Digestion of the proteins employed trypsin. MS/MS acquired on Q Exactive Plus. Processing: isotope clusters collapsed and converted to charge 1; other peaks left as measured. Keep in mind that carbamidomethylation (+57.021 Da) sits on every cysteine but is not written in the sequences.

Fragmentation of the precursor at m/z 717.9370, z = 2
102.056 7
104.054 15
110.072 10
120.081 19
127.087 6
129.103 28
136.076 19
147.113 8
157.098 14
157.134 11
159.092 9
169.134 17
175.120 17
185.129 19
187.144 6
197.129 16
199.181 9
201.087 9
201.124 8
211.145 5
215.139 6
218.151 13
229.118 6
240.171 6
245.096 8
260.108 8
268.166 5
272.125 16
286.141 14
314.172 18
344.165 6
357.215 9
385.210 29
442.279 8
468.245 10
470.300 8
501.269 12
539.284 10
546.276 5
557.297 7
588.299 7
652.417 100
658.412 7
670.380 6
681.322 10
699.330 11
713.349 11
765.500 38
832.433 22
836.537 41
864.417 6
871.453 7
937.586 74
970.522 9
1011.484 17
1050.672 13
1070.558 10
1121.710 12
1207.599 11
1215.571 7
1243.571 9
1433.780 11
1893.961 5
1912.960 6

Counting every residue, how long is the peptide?
14 amino acid residues.

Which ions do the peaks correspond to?
102.06 (imm. E), 157.13 (a2), 169.13 (internal PV-CO), 175.12 (y1), 185.13 (b2), 187.14 (internal LT-CO), 197.13 (internal PV), 201.09 (internal AE), 211.15 (internal LP), 215.14 (internal LT), 268.17 (internal PVA), 272.13 (internal AEA), 314.17 (b3), 357.22 (a4), 385.21 (b4), 442.28 (y4), 652.42 (y6), 670.38 (b7), 765.50 (y7), 836.54 (y8), 937.59 (y9), 1050.67 (y10), 1121.71 (y11)

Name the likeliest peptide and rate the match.
IAEALTALPLPVAR
Assignment confidence: near certain, 99%